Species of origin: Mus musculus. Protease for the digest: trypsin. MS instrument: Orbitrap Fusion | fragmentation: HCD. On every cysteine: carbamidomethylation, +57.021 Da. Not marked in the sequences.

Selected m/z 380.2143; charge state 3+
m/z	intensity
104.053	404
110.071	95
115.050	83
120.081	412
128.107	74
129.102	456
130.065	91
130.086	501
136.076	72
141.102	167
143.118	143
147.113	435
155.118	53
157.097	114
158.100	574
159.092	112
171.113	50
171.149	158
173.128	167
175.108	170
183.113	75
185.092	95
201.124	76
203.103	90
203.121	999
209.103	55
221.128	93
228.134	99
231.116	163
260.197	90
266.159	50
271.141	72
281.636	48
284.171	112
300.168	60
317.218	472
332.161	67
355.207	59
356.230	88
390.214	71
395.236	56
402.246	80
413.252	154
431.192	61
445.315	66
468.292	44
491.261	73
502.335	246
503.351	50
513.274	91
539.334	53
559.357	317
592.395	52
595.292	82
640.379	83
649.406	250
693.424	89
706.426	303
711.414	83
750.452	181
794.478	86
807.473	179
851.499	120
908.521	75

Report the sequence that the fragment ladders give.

Precursor (3+) at m/z 380.2143: neutral mass 1137.621 Da.

From the C-terminus, the y series, with water plus one proton (19.018) as its origin:
y1 147.113: +128.095 = K
y2 260.197: +113.084 = L/I
y3 317.218: +57.021 = G
y? 559.357: +242.139 = a mass that would fit E + L/I, or K + N
y? 706.426: +147.069 = F
y? 807.473: +101.047 = T
y? 908.521: +101.048 = T
MH+ exceeds the last y ion by 230.11, corresponding to a mass that would fit E + T, or M + V

From a start of one proton (1.007), the b ions read from the N-terminal end:
b2 231.116: +230.109 = a mass that would fit E + T, or M + V
b3 332.161: +101.045 = T

Together the steps give <gap 230.109>TTF<gap 242.139>GLK, with each open stretch written as its mass. Read L as L or I.

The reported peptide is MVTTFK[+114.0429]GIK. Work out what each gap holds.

230.109: MV, 230.109 by calculation
242.139: K[+114.0429], 242.138 by calculation
Whole peptide: calculated 1137.622 Da, measured 1137.621.

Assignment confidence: 99%
Ions assigned:
m/z 104.05: Imm-M
m/z 120.08: Imm-F
m/z 129.10: y1-H2O
m/z 130.09: y1-NH3
m/z 143.12: int GI-CO
m/z 147.11: y1
m/z 171.11: int GI
m/z 173.13: int VT-CO
m/z 175.11: int TT-CO
m/z 183.11: int VT-H2O
m/z 185.09: int TT-H2O
m/z 201.12: int VT
m/z 203.10: int TT
m/z 203.12: a2
m/z 231.12: b2
m/z 260.20: y2
m/z 300.17: int K[+114.0429]G
m/z 317.22: y3
m/z 332.16: b3
m/z 390.21: int FK[+114.0429]
m/z 395.24: y6-H2O^2
m/z 413.25: int K[+114.0429]GI
m/z 491.26: int TFK[+114.0429]
m/z 559.36: y4
m/z 706.43: y5
m/z 807.47: y6
m/z 908.52: y7